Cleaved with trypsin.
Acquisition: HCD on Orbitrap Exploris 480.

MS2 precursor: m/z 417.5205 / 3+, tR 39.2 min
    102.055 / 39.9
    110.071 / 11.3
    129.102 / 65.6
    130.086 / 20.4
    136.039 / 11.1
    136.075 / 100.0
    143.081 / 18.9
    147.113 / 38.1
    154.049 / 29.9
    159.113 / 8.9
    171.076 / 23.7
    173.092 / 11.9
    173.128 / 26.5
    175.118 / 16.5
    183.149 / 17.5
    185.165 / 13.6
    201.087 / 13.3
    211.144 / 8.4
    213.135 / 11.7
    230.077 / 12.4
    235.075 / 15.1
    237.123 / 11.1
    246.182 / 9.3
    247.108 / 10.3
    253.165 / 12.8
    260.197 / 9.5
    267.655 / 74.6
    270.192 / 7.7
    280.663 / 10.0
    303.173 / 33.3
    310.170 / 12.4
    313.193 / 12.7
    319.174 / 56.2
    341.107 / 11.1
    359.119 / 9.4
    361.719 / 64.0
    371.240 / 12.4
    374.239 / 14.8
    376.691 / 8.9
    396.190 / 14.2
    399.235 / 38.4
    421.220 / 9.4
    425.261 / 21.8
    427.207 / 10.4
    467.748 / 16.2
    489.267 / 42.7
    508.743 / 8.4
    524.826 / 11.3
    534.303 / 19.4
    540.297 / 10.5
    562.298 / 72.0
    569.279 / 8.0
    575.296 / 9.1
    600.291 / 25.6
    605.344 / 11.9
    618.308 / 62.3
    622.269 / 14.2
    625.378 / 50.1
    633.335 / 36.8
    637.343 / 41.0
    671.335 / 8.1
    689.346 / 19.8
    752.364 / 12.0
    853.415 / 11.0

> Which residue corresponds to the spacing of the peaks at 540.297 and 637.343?
The peaks are 97.046 apart, matching proline (P) with residue mass 97.053.

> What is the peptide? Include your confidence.
SM[Oxidation]YTDPDHLR
Probability: 99%

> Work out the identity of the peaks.
ion	m/z
imm H	110.07
imm Y	136.08
b2-64	171.08
y1	175.12
y3^2+	213.14
b2	235.08
y2-18	270.19
y5-18^2+	310.17
y5^2+	319.17
y6^2+	376.69
precursor-64^3+	396.19
y3	425.26
y7^2+	427.21
y8^2+	508.74
y4	540.30
y5	637.34
y6	752.36
y7	853.42